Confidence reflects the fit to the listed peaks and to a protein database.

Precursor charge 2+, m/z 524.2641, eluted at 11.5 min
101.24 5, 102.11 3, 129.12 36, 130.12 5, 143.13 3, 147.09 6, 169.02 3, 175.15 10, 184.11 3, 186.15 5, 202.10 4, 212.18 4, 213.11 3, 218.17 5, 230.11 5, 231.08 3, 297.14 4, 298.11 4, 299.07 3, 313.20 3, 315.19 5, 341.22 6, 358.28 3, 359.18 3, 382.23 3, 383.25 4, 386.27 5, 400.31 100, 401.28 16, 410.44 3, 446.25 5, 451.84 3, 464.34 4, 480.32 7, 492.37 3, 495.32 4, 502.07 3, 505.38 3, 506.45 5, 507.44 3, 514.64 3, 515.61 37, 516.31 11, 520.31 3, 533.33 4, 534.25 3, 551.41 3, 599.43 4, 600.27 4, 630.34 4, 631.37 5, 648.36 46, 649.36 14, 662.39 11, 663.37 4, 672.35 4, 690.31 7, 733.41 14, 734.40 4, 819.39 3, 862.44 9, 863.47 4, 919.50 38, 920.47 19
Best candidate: KGEAFDPQR
Conf.: 99%
PTMs: none; Theoretical neutral mass: 1046.5145 Da; Bond coverage: 7 of 8; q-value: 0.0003; Precursor neutral mass: 1046.514 Da; Order taken from the database: P7-Q8
Assignments: 175.15 is y1 | 400.31 is y3 | 662.39 is y5 | 733.41 is y6 | 862.44 is y7 | 919.50 is y8 | 186.15 is b2 | 315.19 is b3 | 386.27 is b4 | 533.33 is b5 | 648.36 is b6 | 383.25 is y3-17 | 297.14 is b3-18 | 516.31 is b5-17 | 630.34 is b6-18 | 631.37 is b6-17 | 101.24 is a1 | 505.38 is a5 | 515.61 is precursor-18(2+) | 401.28 is y3 isotope | 649.36 is b6 isotope | 663.37 is y5 isotope | 734.40 is y6 isotope | 863.47 is y7 isotope | 920.47 is y8 isotope

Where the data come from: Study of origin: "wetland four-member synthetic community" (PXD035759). Conditions of this sample: organism: Ruminiclostridium cellulolyticum + Desulfovibrio vulgaris + Methanospirillum hungatei + Methanosaeta concilii; strain: H10 + Hildenborough + JF-1 + GP6; material: cells (quad-culture cell pellet); medium: modified VM medium with 10 g/L cellulose. Digestion: trypsin. Instrument: LTQ Orbitrap Elite, HCD. MS2 resolution: low (0.5 m/z tolerance).